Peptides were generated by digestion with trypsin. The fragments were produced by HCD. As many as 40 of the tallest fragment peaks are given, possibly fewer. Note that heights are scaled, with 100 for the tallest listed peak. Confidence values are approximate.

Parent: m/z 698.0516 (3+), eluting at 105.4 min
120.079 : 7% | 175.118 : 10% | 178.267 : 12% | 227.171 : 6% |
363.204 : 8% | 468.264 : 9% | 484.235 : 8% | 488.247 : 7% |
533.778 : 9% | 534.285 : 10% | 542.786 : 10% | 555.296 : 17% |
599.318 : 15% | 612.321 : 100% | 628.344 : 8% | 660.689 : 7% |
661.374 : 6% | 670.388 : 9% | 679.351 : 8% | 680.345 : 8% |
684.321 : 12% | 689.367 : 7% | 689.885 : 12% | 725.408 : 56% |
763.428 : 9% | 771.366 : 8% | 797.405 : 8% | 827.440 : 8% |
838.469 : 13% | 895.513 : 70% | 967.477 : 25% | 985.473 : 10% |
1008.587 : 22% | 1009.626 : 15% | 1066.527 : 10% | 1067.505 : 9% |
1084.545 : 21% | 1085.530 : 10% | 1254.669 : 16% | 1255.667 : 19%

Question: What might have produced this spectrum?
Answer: LPETENLSTVIGILGSGVHR (confidence 99%)

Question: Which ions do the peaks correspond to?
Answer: 175.12 y1; 468.26 y4; 555.30 y5; 612.32 y6; 725.41 y7; 363.20 y7^2; 895.51 y9; 1008.59 y10; 684.32 b6; 797.41 b7; 985.47 b9; 1084.55 b10; 1254.67 b12; 967.48 b9-H2O; 1066.53 b10-H2O; 1067.51 b10-NH3; 1255.67 b12 isotope